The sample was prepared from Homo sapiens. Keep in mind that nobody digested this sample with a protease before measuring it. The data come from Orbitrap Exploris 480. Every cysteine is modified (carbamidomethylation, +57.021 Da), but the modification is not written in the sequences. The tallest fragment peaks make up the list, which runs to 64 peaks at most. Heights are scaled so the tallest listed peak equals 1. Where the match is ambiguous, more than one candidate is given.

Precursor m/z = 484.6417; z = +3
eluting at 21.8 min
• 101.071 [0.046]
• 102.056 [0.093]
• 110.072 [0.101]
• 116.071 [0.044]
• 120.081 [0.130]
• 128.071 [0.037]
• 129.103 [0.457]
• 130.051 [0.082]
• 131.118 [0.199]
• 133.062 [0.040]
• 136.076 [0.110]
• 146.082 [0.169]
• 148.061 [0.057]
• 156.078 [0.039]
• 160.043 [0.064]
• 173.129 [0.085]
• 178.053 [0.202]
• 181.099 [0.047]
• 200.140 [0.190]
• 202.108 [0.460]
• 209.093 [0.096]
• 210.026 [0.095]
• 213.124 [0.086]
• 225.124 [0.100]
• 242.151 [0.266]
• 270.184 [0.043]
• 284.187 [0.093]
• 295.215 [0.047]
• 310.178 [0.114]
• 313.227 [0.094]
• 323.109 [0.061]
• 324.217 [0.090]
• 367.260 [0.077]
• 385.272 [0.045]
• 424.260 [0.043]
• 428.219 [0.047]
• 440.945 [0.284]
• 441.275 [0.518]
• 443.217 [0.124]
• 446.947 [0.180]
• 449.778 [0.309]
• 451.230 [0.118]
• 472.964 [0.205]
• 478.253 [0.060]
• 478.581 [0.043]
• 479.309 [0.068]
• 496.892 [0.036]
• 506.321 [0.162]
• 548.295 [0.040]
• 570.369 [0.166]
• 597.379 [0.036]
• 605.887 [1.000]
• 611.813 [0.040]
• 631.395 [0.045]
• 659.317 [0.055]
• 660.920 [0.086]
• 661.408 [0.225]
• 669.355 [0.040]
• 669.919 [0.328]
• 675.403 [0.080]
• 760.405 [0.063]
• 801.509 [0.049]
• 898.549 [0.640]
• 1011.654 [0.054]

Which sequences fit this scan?
IQAKIPGLKRKAE 99%

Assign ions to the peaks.
101.071: immonium Q
102.056: immonium E
130.051: y1-H2O
148.061: y1
200.140: internal AK
225.124: b2-NH3
242.151: b2
313.227: internal AKI
424.260: b4-NH3
446.947: y12+++
449.778: y8++
506.321: y9++
570.369: y10++
597.379: y11-NH3++
605.887: y11++
631.395: y5
661.408: y12-NH3++
669.919: y12++
898.549: y8